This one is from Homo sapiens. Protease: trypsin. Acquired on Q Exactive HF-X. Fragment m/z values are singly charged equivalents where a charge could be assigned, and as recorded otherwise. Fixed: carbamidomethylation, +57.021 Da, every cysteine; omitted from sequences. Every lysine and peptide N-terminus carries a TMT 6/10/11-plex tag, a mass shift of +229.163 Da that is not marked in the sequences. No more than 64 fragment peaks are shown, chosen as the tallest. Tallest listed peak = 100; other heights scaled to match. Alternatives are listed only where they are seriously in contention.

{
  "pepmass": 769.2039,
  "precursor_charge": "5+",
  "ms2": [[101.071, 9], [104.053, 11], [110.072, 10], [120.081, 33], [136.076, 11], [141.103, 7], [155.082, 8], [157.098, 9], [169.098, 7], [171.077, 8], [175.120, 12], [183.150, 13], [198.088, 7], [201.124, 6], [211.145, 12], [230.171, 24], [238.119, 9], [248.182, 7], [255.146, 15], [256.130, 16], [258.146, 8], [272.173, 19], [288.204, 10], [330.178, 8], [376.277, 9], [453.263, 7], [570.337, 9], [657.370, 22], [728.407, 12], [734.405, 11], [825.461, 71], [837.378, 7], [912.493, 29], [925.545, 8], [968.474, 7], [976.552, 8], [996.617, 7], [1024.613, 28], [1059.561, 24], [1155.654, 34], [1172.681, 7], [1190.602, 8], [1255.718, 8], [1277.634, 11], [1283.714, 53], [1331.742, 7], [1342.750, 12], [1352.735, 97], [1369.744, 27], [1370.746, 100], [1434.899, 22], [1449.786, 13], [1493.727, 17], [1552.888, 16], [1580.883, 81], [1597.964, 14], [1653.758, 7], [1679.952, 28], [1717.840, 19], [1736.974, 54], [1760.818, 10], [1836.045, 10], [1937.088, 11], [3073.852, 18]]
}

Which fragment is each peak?
101.071 imm Q, 104.053 imm M, 120.081 imm F, 141.103 internal PA-CO, 155.082 internal PG, 157.098 internal VG, 169.098 internal PA, 175.120 y1, 183.150 internal PL-CO, 201.124 internal IS, 211.145 internal PL, 230.171 intact tag, 238.119 internal TPG-H2O, 255.146 y2-NH3, 256.130 internal TPG, 258.146 internal GVT, 272.173 y2, 570.337 y5, 657.370 y6, 728.407 y7, 734.405 b11^2, 825.461 y8, 912.493 y9, 925.545 b6, 996.617 a7, 1024.613 b7, 1059.561 y10, 1155.654 b8, 1190.602 y11, 1255.718 a9, 1277.634 y12, 1283.714 b9, 1342.750 a10, 1352.735 b10-H2O, 1370.746 b10, 1449.786 b11-H2O, 1552.888 a12, 1580.883 b12, 1679.952 b13, 1717.840 y17, 1736.974 b14, 1836.045 b15, 1937.088 b16

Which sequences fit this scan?
RQPNISVMQSPLVGVTSTPGTGQSMFSPASIGQPR - 0.99

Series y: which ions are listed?
y1, y2, y5, y6, y7, y8, y9, y10, y11, y12 and y17.

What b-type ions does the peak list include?
b6, b7, b8, b9, b10, b11, b12, b13, b14, b15 and b16.